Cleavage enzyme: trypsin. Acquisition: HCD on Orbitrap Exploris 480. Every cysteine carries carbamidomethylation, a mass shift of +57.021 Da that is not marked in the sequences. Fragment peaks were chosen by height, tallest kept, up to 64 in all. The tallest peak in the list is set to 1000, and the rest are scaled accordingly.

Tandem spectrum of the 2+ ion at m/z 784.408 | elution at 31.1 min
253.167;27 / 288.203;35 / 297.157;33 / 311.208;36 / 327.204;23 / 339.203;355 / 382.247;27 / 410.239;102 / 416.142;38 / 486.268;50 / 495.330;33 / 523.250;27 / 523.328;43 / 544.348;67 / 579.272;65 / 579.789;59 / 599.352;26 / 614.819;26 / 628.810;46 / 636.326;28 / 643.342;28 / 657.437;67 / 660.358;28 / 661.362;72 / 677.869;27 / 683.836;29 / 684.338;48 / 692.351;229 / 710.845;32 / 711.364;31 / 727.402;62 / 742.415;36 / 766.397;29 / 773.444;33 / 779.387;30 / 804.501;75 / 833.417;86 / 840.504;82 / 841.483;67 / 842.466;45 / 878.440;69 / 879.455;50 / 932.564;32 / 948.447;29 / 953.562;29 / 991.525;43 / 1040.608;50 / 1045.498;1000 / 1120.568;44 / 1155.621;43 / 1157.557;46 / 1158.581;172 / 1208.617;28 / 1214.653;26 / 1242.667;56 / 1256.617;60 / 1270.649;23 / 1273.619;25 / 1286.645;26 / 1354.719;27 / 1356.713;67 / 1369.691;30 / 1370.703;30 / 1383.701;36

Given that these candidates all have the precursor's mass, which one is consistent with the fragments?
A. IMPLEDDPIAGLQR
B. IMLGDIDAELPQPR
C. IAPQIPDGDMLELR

C fits best. Ion matches (b and y): 0 for A, 1 for B and 13 for C.

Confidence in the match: near certain
Peak identities: y(2) = 288.203; internal APQ = 297.157; internal PQI = 339.203; a(4) = 382.247; b(4) = 410.239; a(5) = 495.330; y(9)²⁺ = 523.250; b(5) = 523.328; y(10)²⁺ = 579.789; y(5) = 661.362; y(12)-NH3²⁺ = 683.836; y(12)²⁺ = 692.351; y(7) = 833.417; y(8) = 948.447; y(9) = 1045.498; y(10) = 1158.581; y(11) = 1286.645; y(12) = 1383.701